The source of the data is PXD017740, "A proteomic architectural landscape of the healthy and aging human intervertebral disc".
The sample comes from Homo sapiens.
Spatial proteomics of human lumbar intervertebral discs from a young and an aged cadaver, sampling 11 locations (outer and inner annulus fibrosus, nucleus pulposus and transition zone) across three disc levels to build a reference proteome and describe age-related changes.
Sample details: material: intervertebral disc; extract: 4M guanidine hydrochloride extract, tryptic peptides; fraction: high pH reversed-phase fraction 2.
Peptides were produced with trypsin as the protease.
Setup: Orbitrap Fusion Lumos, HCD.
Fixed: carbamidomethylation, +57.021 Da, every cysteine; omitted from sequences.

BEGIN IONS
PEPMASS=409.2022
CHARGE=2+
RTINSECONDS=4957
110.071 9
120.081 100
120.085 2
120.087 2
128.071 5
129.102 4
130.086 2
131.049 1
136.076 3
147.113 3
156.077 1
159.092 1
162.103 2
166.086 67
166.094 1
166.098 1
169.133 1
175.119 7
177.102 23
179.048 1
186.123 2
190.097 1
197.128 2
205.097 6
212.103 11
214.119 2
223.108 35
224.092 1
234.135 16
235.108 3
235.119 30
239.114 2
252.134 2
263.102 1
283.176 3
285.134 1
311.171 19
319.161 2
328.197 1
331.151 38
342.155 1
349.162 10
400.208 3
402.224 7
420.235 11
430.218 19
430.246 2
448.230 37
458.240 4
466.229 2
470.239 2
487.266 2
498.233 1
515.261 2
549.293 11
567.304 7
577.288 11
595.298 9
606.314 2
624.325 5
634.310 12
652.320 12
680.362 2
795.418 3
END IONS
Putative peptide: HPNVFGF
Confidence: fairly high
Elemental formula: C40H52N10O9 | Mass error: -2.5 ppm | Bonds covered: 5 of 6 | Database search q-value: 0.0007 | Protein match: Histidine-rich glycoprotein (HRG, P04196) | Measured neutral mass: 816.390 Da | Peptide ends: one end was not made by the enzyme
Fragment matches:
immonium F: 120.08
y1+: 166.09
b3-H2O+: 331.15
b4+: 448.23
y2+: 223.11
b2+: 235.12
int PNV: 311.17
b4-H2O+: 430.22
b6+: 652.32
b6-H2O+: 634.31
int PN: 212.10
a4+: 420.24
b5-H2O+: 577.29
b3+: 349.16
immonium H: 110.07
b5+: 595.30
a5+: 567.30
y2-H2O+: 205.10
a6+: 624.33
int PNVF: 458.24
int PNVFG: 515.26
int NV: 214.12
int NV-CO: 186.12